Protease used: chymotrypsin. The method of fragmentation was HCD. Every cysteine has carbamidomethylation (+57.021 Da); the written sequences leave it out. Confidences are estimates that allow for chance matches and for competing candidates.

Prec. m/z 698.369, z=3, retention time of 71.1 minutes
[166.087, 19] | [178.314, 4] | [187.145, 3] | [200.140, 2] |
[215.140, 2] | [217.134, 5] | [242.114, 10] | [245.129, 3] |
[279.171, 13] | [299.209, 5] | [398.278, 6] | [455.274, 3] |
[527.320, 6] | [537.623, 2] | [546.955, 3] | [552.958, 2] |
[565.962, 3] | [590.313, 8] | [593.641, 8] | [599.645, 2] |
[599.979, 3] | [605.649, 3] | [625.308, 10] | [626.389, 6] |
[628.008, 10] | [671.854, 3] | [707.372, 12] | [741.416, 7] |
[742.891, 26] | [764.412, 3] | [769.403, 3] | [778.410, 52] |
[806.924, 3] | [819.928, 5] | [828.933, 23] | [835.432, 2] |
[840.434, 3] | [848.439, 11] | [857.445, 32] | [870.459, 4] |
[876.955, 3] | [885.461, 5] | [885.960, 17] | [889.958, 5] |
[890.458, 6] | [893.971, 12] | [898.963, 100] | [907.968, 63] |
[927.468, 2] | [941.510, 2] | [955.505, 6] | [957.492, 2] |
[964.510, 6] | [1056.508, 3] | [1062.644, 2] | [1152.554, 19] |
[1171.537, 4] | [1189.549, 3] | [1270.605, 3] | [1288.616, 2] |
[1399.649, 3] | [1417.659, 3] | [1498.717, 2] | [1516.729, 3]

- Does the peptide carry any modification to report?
  No.

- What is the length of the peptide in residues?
  The peptide has 21 residues.

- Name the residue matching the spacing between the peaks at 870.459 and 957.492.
  The peaks are 87.033 apart, matching serine (S) with residue mass 87.032.

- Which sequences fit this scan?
  KAVVEVDESGTRAAAATGTIF - confident

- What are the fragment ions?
  y1 = 166.087, y2 = 279.171, b2 = 200.140, b3 = 299.209, b4 = 398.278, b5 = 527.320, b6 = 626.389, b7 = 741.416, b8 = 870.459, b9 = 957.492, b13++ = 671.854, b14++ = 707.372, b15++ = 742.891, b16++ = 778.410, b17++ = 828.933, b18++ = 857.445, b19++ = 907.968, b20++ = 964.510, b16-H2O++ = 769.403, b17-H2O++ = 819.928, b18-H2O++ = 848.439, b19-H2O++ = 898.963, b20-H2O++ = 955.505, int(TI-CO) = 187.145, int(TI) = 215.140

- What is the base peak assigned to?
  The ion b19-H2O++ gives the peak at m/z 898.963; it corresponds to the first 19 residues (KAVVEVDESGTRAAAATGT), charge 2+ after loss of water.